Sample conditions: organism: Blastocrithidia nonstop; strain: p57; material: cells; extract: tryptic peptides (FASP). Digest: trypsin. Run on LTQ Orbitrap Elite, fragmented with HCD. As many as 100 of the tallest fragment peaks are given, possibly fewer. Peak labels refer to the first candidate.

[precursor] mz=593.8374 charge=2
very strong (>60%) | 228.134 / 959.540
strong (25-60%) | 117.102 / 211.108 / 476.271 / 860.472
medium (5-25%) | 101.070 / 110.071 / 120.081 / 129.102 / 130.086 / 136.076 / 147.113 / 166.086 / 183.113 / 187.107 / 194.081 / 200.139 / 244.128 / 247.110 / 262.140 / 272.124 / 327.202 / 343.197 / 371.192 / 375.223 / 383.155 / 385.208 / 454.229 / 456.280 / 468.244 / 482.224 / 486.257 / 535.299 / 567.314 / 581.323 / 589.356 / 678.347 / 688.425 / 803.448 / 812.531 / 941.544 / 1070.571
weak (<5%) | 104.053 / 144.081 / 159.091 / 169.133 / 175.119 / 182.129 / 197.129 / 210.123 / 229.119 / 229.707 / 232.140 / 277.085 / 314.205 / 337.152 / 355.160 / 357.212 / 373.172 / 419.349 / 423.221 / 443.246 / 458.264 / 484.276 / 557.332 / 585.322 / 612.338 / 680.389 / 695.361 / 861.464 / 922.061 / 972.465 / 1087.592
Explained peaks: 101.070 imm Q, 129.102 y1-H2O, 130.086 y1-NH3, 147.113 y1, 200.139 a2, 210.123 b2-H2O, 211.108 b2-NH3, 228.134 b2, 229.119 int ID, 244.128 y2-H2O, 262.140 y2, 272.124 int VGD, 314.205 int VIT, 327.202 b3, 357.212 y3-H2O, 371.192 int VGDV, 375.223 y3, 385.208 int GDVI, 458.264 y4-H2O, 476.271 y4, 482.224 b5-NH3, 535.299 y10-H2O^2, 585.322 prec-NH3^2, 589.356 y5, 688.425 y6, 803.448 y7, 860.472 y8, 959.540 y9, 1070.571 y10-NH3, 1087.592 y10
First choice: VQVGDVITIDK
Confidence: very high
Modifications: none
Monoisotopic mass: 1185.6605 Da
Precursor error: -0.2 ppm
Share of listed intensity explained: 64%
Bonds covered: 10 of 10
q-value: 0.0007
Neutral mass: 1185.660 Da